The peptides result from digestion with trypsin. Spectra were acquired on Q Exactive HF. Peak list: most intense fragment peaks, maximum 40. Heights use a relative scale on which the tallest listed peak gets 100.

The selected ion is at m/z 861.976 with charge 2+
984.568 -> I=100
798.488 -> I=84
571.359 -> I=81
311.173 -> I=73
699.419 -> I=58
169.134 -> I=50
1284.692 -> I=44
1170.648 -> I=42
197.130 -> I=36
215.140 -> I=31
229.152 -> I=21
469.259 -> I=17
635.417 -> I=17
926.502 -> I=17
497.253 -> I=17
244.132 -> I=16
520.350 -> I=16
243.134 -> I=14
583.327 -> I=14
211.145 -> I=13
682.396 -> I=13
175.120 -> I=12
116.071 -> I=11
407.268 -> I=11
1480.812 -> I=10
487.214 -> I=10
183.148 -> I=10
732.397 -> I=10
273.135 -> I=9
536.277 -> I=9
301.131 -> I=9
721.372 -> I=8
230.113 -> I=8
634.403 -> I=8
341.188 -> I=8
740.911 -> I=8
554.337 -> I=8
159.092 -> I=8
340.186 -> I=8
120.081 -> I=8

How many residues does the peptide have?
14 residues in total.

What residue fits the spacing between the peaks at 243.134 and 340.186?
The gap equals 97.052 and corresponds to proline (P), which has a residue mass of 97.053.

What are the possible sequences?
ELPVNWWVQPSVIR
ID confidence: 99%

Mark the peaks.
175.120 (y1), 571.359 (y5), 699.419 (y6), 798.488 (y7), 984.568 (y8), 1170.648 (y9), 1284.692 (y10), 1480.812 (y12), 740.911 (y12++), 243.134 (b2), 340.186 (b3), 554.337 (y5-NH3), 682.396 (y6-NH3), 732.397 (y12-NH3++), 536.277 (b5-NH3), 721.372 (b6-H2O), 215.140 (a2), 169.134 (int(PV-CO)), 183.148 (int(LP-CO)), 197.130 (int(PV)), 211.145 (int(LP)), 273.135 (int(NW-CO)), 301.131 (int(NW)), 311.173 (int(PVN)), 487.214 (int(NWW)), 497.253 (int(PVNW)), 159.092 (immonium W)